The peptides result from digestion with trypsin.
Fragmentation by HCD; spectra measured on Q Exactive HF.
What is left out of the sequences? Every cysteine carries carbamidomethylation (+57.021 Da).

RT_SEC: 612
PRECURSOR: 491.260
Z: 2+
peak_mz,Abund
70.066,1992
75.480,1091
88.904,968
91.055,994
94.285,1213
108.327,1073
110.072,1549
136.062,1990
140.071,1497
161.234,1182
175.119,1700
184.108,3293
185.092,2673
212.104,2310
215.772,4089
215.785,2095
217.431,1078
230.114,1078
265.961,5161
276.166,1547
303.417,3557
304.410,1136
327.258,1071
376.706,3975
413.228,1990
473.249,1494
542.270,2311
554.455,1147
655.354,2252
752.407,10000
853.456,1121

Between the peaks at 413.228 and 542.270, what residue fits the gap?
The separation is 129.042, consistent with glutamate (E) at residue mass 129.043.

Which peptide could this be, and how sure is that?
1) QTPLEHTR (99%)

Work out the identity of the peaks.
Imm-P	70.066
Imm-H	110.072
y1	175.119
b2-18	212.104
b2	230.114
y2	276.166
y6(2+)	376.706
y3	413.228
y4	542.270
y5	655.354
y6	752.407
y7	853.456

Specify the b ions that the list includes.
b2.